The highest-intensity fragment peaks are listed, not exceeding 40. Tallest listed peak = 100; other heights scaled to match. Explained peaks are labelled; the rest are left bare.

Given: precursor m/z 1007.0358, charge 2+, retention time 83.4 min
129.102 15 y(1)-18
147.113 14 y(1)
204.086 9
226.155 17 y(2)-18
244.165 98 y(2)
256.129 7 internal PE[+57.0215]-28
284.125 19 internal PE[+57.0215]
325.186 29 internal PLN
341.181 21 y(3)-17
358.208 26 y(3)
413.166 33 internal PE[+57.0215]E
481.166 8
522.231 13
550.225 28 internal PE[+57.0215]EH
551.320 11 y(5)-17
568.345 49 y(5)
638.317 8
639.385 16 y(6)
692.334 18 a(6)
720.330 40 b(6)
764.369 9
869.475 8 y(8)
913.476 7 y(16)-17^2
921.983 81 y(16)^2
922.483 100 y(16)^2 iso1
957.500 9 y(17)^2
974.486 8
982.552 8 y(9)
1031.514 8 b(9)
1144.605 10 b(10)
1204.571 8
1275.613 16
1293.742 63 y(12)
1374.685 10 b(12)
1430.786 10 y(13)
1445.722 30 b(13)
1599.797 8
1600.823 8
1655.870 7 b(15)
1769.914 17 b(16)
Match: VAPE[+57.0215]EHPTLLTEAPLNPK
How sure: 30%
Runners-up: VAPEE[+57.0215]HPTLLTEAPLNPK - 25%; VAPEEH[+57.0215]PTLLTEAPLNPK - 10%
Precursor neutral mass: 2012.057 Da

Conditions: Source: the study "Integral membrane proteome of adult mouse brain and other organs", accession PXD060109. Source species: Mus musculus. The sample: genotype: wild type; material: bladder; extract: integral membrane fraction (carbonate-extracted); time: adult. The proteins were cleaved with trypsin.